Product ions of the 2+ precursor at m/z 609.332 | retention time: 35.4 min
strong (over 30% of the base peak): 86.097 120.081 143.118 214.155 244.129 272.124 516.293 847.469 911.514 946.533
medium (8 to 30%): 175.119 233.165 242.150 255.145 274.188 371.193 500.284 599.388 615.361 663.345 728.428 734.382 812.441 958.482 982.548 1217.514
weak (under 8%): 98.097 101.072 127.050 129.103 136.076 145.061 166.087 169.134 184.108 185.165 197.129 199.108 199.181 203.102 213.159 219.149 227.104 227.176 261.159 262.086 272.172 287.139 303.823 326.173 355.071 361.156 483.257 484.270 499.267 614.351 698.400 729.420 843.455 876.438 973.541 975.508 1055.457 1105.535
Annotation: 175.119 (y1) | 274.188 (y2) | 500.284 (y4) | 663.345 (y5) | 734.382 (y6) | 847.469 (y7) | 946.533 (y8) | 272.124 (b2) | 371.193 (b3) | 483.257 (y4-NH3) | 145.061 (a1) | 244.129 (a2) | 326.173 (int(PEV)) | 86.097 (immonium L/I) | 136.076 (immonium Y)
First choice: [Carbamidomethyl]-DVVLAYPEVR
Certainty: 0.65
Measured neutral mass: 1216.649 Da

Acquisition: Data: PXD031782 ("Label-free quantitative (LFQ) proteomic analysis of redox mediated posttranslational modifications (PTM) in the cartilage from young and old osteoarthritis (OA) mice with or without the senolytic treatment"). Species sampled: Mus musculus. Cleavage enzyme: trypsin. Instrument for these spectra: Q Exactive HF.